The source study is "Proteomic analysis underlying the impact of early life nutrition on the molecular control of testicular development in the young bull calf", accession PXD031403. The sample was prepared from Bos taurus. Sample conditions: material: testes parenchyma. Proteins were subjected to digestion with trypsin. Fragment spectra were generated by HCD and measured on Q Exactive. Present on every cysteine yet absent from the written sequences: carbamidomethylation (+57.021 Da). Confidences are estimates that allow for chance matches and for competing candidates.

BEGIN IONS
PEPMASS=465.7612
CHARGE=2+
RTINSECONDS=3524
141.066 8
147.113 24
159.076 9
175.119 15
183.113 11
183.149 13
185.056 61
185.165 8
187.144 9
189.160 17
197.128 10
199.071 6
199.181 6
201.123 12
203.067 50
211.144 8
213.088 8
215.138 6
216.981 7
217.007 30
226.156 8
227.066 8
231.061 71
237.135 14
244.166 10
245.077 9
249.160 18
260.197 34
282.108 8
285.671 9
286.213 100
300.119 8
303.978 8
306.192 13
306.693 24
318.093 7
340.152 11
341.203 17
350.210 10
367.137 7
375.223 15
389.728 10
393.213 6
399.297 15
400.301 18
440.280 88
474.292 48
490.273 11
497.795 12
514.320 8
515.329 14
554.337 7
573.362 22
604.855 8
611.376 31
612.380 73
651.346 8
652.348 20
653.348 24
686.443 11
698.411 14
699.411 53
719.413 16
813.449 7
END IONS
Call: EDLVVDLK
Confidence: 0.90
Modifications: none
Chemical formula: C41H71N9O15
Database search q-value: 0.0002
Source protein: Nesprin-2 (SYNE2, F1MF78)
Observed mass: 929.508 Da
Peaks accounted for:
147.113: y1
227.066: b2-H2O
245.077: b2
260.197: y2
340.152: b3-H2O
375.223: y3
474.292: y4
573.362: y5
686.443: y6